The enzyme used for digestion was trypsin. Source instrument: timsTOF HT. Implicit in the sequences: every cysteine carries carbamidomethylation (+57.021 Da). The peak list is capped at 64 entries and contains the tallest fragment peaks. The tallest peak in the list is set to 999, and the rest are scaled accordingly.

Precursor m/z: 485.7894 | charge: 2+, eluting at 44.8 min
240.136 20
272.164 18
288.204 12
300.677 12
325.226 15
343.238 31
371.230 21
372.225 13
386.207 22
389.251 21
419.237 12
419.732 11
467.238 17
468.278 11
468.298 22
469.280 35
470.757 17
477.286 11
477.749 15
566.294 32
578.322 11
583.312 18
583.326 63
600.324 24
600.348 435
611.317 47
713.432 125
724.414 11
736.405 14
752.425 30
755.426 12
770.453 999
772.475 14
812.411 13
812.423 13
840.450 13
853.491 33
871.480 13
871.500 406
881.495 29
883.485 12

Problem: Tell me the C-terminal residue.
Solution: Arginine, written R.

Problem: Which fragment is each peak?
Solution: b3-H2O = 240.14, y2 = 288.20, y5 2+ = 300.68, b4 = 371.23, y3-NH3 = 372.23, TGLN internal = 386.21, y3 = 389.25, y4-H2O = 468.30, y4-NH3 = 469.28, y5-NH3 = 583.33, y5 = 600.35, y6 = 713.43, y7 = 770.45, y8-H2O = 853.49, y8 = 871.50

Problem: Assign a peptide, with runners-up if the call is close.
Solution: VTGLNPTIR
Conf.: 99%

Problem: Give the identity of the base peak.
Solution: The peak at m/z 770.453 comes from y7, that is, the last 7 residues (GLNPTIR), charge 1+.

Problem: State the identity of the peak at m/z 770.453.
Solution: The ion y7 accounts for m/z 770.453: the last 7 residues (GLNPTIR), charge 1+.

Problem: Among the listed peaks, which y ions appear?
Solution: y2, y3, y5, y6, y7 and y8.